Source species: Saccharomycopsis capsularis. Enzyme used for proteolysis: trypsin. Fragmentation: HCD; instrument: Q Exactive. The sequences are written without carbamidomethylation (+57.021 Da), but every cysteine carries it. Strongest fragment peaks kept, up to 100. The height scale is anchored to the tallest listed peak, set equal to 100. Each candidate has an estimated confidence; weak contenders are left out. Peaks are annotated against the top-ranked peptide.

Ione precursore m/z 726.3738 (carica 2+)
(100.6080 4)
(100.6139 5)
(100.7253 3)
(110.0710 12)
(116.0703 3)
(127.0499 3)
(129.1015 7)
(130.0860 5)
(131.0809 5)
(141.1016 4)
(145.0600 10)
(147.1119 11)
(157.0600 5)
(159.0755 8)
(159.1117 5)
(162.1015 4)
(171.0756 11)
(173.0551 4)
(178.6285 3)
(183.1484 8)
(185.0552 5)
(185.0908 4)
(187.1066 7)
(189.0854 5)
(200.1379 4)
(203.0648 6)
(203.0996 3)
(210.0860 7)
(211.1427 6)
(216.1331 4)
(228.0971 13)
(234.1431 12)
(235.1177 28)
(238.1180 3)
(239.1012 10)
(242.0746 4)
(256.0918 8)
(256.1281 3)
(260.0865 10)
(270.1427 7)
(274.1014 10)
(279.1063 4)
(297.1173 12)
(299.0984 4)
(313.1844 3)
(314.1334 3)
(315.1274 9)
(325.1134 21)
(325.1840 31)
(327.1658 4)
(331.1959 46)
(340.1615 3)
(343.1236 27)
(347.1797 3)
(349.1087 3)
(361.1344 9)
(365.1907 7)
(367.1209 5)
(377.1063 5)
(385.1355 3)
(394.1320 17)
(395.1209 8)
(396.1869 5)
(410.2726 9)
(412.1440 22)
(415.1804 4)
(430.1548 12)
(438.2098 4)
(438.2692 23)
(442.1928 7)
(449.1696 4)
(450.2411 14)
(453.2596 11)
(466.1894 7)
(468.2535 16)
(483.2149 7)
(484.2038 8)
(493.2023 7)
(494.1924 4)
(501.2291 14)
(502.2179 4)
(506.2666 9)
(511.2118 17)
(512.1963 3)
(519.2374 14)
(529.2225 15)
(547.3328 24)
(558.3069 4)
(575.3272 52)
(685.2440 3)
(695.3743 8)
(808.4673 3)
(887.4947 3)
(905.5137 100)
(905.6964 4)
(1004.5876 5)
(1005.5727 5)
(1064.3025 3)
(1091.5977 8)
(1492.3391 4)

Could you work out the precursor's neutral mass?
(m/z − 1.00728) × 2 = 1450.733 Da.

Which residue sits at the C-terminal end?
That is lysine (K).

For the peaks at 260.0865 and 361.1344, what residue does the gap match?
The residue mass of threonine (T) is 101.0477, which matches the gap of 101.0479.

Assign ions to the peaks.
110.07: imm. H
129.10: y1-H2O
130.09: y1-NH3
147.11: y1
185.06: b2-H2O
203.06: b2
216.13: y2-H2O
234.14: y2
242.07: b3-H2O
256.09: internal N[+0.9840]GT-H2O
260.09: b3
274.10: internal N[+0.9840]GT
313.18: y3-H2O
325.18: internal PIN
331.20: y3
343.12: b4-H2O
361.13: b4
365.19: internal NIH
430.15: b5-H2O
438.27: internal PINI
450.24: y4-H2O
453.26: y8++
468.25: y4
529.22: b6-H2O
575.33: internal PINIH
695.37: y6
808.47: y7
905.51: y8
1004.59: y9

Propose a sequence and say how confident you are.
SN[+0.9840]GTSVPINIHPSK (very strong, 98%)

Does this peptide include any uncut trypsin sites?
Missed sites: 0.

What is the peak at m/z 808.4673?
The m/z 808.4673 peak is y7, meaning the last 7 residues (INIHPSK), charge 1+.

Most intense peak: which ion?
m/z 905.5137 = y8; the last 8 residues (PINIHPSK), charge 1+.